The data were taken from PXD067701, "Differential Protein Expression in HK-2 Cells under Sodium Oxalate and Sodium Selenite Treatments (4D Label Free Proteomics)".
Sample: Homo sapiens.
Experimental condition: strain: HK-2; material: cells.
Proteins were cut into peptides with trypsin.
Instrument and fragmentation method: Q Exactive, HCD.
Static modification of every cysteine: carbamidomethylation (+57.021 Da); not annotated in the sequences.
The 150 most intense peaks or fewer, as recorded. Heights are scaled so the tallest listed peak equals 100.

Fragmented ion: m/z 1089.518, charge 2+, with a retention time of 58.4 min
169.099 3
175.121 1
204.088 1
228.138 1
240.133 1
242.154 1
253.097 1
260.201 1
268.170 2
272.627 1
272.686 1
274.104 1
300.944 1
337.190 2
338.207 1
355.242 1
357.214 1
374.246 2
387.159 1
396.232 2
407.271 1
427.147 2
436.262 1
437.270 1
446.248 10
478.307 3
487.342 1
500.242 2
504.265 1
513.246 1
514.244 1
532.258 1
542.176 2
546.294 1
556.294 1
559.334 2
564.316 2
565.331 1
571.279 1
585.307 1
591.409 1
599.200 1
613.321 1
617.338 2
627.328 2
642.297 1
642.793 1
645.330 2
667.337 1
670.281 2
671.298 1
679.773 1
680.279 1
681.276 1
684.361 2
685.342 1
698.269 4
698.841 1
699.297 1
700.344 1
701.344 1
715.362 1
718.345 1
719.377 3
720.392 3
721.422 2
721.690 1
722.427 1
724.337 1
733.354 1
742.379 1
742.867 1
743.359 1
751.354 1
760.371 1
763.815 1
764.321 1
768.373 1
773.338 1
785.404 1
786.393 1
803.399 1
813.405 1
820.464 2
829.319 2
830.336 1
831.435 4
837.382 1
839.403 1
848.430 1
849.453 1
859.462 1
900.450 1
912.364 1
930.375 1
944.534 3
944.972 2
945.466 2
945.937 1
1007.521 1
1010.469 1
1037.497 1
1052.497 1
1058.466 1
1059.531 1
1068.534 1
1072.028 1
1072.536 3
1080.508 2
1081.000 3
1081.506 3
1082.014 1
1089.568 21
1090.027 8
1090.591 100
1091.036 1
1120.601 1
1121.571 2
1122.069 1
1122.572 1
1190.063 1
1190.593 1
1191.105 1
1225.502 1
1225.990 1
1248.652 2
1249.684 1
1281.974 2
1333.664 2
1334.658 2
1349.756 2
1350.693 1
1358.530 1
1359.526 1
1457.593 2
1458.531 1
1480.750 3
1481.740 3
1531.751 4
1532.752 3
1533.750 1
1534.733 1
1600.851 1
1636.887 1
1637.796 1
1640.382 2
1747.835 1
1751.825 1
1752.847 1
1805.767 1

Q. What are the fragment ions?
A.
260.201: y2 +IK
374.246: y3 +N
721.422: y6 +SFI
1120.601: y10
1248.652: y12 +GA
1480.750: y14 +MT
1636.887: y16 +GV
944.972: y18^2 +HD
427.147: b3 +CEH
542.176: b4 +D
599.200: b5 +G
698.269: b6 +V
829.319: b7 +M
1358.530: b13
679.773: b13^2
1457.593: b14 +V
357.214: y3-NH3
763.815: b15-H2O^2
1080.508: p-H2O^2
1081.000: p-NH3^2
722.427: y6 13C
764.321: b15-H2O^2 13C
945.466: y18^2 13C
1081.506: p-NH3^2 13C
1082.014: p-NH3^2 13C2
1359.526: b13 13C

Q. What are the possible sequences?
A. CEHDGVMTGANGEVSFINIK
Probability: 99%
Alternative assignments: -